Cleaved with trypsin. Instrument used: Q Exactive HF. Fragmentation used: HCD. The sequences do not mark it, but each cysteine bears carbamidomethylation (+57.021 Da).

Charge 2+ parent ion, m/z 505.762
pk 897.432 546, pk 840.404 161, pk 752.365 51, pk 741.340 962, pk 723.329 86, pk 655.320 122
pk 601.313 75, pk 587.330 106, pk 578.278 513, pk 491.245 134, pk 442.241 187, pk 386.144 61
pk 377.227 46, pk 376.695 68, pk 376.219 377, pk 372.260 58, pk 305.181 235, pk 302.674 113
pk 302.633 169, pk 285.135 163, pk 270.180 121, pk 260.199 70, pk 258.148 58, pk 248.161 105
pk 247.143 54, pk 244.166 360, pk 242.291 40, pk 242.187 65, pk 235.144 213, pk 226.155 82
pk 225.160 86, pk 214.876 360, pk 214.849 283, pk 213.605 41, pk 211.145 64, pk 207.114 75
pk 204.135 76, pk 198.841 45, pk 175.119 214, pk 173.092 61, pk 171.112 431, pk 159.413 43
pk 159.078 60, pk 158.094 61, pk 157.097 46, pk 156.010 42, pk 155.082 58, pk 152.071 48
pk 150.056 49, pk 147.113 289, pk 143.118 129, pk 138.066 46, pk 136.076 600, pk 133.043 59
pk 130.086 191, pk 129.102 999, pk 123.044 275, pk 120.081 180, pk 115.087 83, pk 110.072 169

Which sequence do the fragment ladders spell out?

The precursor's neutral mass is 1009.509 Da, given m/z 505.762 and charge 2+.

y ions: C-terminus first, starting mass water plus a proton (19.018):
y1 147.113: +128.095 = K
y2 248.161: +101.048 = T
y3 305.181: +57.020 = G
y4 376.219: +71.038 = A
y5 491.245: +115.026 = D
y6 578.278: +87.033 = S
y7 741.340: +163.062 = Y
y8 840.404: +99.064 = V
y9 897.432: +57.028 = G
From the final y ion to the full peptide (MH+): 113.08 = L/I

b series | from N-terminus | start H+ (1.007):
b2 171.112: +170.105 = a gap that could be A + V, or G + L/I
b3 270.180: +99.068 = V

It matches LGVYSDAGTK, which is 1009.508 Da by calculation. Note that the steps do not separate L from I.

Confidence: 0.99
Fragment assignments:
y1-H2O: 129.102
y7: 741.340
imm(Y): 136.076
y9: 897.432
y6: 578.278
b2: 171.112
y4: 376.219
y1: 147.113
y3: 305.181
y1-NH3: 130.086
y8: 840.404
y5: 491.245
a2: 143.118
b3: 270.180
y2: 248.161
y7-H2O: 723.329
a3: 242.187
int. GT: 159.078
int. GV: 157.097